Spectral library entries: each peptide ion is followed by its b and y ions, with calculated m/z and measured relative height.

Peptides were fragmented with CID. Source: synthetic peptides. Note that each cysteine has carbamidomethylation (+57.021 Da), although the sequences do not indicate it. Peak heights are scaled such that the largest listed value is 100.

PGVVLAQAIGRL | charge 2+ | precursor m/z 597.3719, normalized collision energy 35
254.150 8 b3
288.203 1 y2
345.224 16 y3
353.218 13 b4
458.309 10 y4
466.302 21 b5
520.335 13 y10(2+)
529.346 10 y5
531.825 100 b11(2+)
537.340 12 b6
548.846 7 y11(2+)
657.404 13 y6
665.398 5 b7
728.441 27 y7
736.435 8 b8
841.525 20 y8
849.519 12 b9
906.541 5 b10
940.594 9 y9
1039.662 1 y10
1096.684 2 y11

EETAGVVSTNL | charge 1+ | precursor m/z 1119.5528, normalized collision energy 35
347.193 2 y3
434.225 5 y4
488.199 3 b5
533.293 44 y5
587.267 43 b6
632.361 8 y6
686.336 100 b7
689.383 25 y7
760.420 25 y8
773.368 31 b8
861.468 34 y9
874.415 34 b9
988.458 49 b10

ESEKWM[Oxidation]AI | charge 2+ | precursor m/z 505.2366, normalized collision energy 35
203.139 100 y2
217.082 4 b2
346.124 4 b3
350.174 37 y3
397.199 2 y6(2+)
404.171 6 b6(2+)
439.689 90 b7(2+)
440.715 27 y7(2+)
474.219 14 b4
536.254 63 y4
660.299 8 b5
664.349 24 y5
793.391 12 y6
807.334 33 b6
878.371 29 b7

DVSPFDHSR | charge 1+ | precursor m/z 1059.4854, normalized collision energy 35
399.210 51 y3
514.237 2 y4
758.358 6 y6
798.342 5 b7
845.390 5 y7
885.374 12 b8
944.458 100 y8

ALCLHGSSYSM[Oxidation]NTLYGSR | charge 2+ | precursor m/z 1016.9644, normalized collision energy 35
319.172 8 y3
345.159 8 b3
458.243 12 b4
482.236 19 y4
595.302 42 b5
612.263 4 b11(2+)
652.324 19 b6
669.284 8 b12(2+)
696.367 15 y6
739.356 27 b7
788.346 50 y14(2+)
810.410 12 y7
826.388 8 b8
844.888 27 y15(2+)
857.882 8 b15(2+)
886.393 12 b16(2+)
924.904 31 y16(2+)
929.909 8 b17(2+)
957.446 8 y8
981.446 35 y17(2+)
989.451 27 b9
1044.478 23 y9
1076.483 4 b10
1207.541 19 y10
1294.573 35 y11
1337.561 8 b12
1381.605 27 y12
1438.609 100 b13
1551.693 12 b14
1575.686 27 y14
1714.756 12 b15
1771.778 4 b16
1858.810 8 b17

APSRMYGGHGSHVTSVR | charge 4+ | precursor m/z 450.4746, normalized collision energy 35
169.097 4 b2
175.119 2 y1
272.139 4 b5(2+)
281.171 6 y5(2+)
327.174 6 y9(3+)
346.181 4 y10(3+)
349.701 4 y6(2+)
353.671 4 b6(2+)
361.219 14 y3
365.188 6 y11(3+)
410.692 2 b8(2+)
412.230 6 b4
413.521 20 b12(3+)
419.543 4 y12(3+)
421.728 22 y8(2+)
462.267 51 y4
463.223 12 y13(3+)
479.222 6 b9(2+)
480.226 10 b14(3+)
490.257 8 y9(2+)
518.768 10 y10(2+)
543.271 4 b5
544.267 100 y15(3+)
547.279 20 y11(2+)
551.248 2 b11(2+)
561.336 8 y5
576.618 82 y16(3+)
619.778 78 b12(2+)
628.810 4 y12(2+)
669.312 2 b13(2+)

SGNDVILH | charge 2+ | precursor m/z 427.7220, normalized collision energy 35
145.061 10 b2
156.077 17 y1
241.160 1 y4(2+)
259.104 8 b3
269.161 24 y2
355.695 48 y6(2+)
374.131 33 b4
382.245 100 y3
384.206 4 y7(2+)
473.199 25 b5
481.313 52 y4
586.283 7 b6
596.340 48 y5
699.367 5 b7
710.383 34 y6
767.405 5 y7

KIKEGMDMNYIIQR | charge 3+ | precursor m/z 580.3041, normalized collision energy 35
175.119 11 y1
208.634 2 y3(2+)
242.186 6 b2
250.166 5 b4(2+)
265.176 4 y4(2+)
278.676 2 b5(2+)
303.178 17 y2
344.197 5 b6(2+)
346.708 4 y5(2+)
370.281 6 b3
401.710 18 b7(2+)
403.730 5 y6(2+)
416.262 100 y3
467.230 12 b8(2+)
469.250 12 y7(2+)
499.324 11 b4
524.252 32 b9(2+)
526.763 17 y8(2+)
529.346 98 y4
556.345 37 b5
592.284 12 y9(2+)
605.783 36 b10(2+)
620.794 6 y10(2+)
662.325 42 b11(2+)
685.316 6 y11(2+)
687.386 17 b6
692.409 60 y5
718.867 13 b12(2+)
749.363 24 y12(2+)
782.897 14 b13(2+)
802.413 12 b7
805.905 45 y13(2+)
806.452 65 y6
933.453 11 b8
937.492 11 y7
1047.496 5 b9
1052.519 1 y8
1210.559 2 b10